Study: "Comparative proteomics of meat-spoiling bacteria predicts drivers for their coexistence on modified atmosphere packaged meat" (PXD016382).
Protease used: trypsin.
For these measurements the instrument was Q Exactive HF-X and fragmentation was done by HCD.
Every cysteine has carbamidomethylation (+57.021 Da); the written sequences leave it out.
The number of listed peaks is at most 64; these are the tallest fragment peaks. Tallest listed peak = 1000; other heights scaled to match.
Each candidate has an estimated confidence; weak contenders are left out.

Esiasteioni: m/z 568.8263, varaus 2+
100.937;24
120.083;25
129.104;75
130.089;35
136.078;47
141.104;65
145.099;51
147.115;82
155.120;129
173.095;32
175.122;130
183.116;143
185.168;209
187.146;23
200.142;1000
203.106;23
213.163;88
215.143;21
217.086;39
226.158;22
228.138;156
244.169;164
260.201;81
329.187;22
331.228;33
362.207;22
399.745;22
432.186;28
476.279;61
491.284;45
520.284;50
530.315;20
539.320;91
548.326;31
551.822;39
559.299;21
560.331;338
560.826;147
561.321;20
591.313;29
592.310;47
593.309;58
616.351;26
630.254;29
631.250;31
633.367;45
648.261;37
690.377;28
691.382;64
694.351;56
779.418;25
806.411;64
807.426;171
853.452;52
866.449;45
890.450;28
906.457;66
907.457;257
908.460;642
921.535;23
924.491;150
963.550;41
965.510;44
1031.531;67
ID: VIAGYLSANTK
Certainty: 99%
PTMs: none; Molecular formula: C51H85N13O16; Error: +12.6 ppm; Explained intensity: 19%; Backbone bonds with an ion: 6 of 10; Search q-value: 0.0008; Measured neutral mass: 1135.638 Da; Order not fixed by the main ion series: V1-I2, G4-Y5, S7-A8, N9-T10
Peak assignments: 129.104 = y1-H2O, 130.089 = y1-NH3, 136.078 = immonium Y, 147.115 = y1, 185.168 = a2, 213.163 = b2, 362.207 = y3, 520.284 = y5, 633.367 = y6, 853.452 = y8, 907.457 = y9-NH3, 924.491 = y9
Probably mixed in: NITDVDSEIK [z=2] - 228.138 = b2, 260.201 = y2, 329.187 = b3, 476.279 = y4, 690.377 = y6, 906.457 = y8